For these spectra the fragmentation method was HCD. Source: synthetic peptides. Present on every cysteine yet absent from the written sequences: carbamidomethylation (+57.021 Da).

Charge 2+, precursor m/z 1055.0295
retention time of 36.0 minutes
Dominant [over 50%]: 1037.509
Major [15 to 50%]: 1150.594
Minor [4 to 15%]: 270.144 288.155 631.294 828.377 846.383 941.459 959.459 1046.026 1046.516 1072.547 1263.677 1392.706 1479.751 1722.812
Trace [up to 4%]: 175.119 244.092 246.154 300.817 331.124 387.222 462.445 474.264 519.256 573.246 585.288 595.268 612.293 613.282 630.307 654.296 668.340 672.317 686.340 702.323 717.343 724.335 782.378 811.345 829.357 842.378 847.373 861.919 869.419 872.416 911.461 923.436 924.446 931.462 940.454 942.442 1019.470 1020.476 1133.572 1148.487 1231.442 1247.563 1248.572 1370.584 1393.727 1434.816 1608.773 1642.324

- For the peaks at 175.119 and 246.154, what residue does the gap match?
  The gap comes to 71.035. The residue that fits is alanine (A), residue mass 71.037.

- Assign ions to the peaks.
    175.119 y1
  246.154 y2
  474.264 y4
  668.340 y6
  782.378 y7
  869.419 y8
  940.454 y9
  1037.509 y10
  519.256 y10++
  1150.594 y11
  1263.677 y12
  1392.706 y13
  1479.751 y14
  1608.773 y15
  1722.812 y16
  861.919 y16++
  911.461 y17++
  288.155 b3
  387.222 b4
  630.307 b6
  717.343 b7
  846.383 b8
  959.459 b9
  1072.547 b10
  923.436 y9-NH3
  1020.476 y10-NH3
  1133.572 y11-NH3
  270.144 b3-H2O
  612.293 b6-H2O
  613.282 b6-NH3
  828.377 b8-H2O
  829.357 b8-NH3
  941.459 b9-H2O
  942.442 b9-NH3
  1046.026 parent-H2O++
  1046.516 parent-NH3++
  244.092 int NE
  331.124 int NES
  924.446 y9-NH3 isotope

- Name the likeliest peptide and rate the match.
  1. SSLVNESEIIPASNGHEVAR [near certain, 99%]